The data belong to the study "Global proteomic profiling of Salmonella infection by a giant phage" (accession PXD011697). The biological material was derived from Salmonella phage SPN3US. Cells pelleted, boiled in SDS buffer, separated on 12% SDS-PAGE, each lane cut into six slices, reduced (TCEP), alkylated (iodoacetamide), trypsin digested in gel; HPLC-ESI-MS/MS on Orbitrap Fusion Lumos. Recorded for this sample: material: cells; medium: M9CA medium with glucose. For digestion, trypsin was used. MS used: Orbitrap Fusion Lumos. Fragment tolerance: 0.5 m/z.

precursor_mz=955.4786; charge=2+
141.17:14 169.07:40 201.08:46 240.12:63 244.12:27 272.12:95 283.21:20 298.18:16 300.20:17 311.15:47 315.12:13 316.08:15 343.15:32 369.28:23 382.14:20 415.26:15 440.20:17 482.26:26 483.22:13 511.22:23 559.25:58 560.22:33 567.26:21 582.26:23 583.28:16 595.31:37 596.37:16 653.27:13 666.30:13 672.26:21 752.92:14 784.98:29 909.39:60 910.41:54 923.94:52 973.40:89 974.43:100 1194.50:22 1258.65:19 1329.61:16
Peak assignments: 272.12 is b3+, 973.40 is y8+, 559.25 is y4+, 201.08 is b2+, 343.15 is b4+, 244.12 is y2+ or a3+, 582.26 is b7+, 511.22 is b6+, 672.26 is y5+, 440.20 is b5+, 315.12 is a4+, 653.27 is b8+
Candidate sequences:
  AEAAPAAAGGGIPGM[Oxidation]LPW[Dioxidation]PK, highly likely
Elemental formula: C85H132N22O26S
Theoretical neutral mass: 1908.9404 Da
Share of listed intensity explained: 35%
Bond coverage: 10 of 19
Measured neutral mass: 1908.943 Da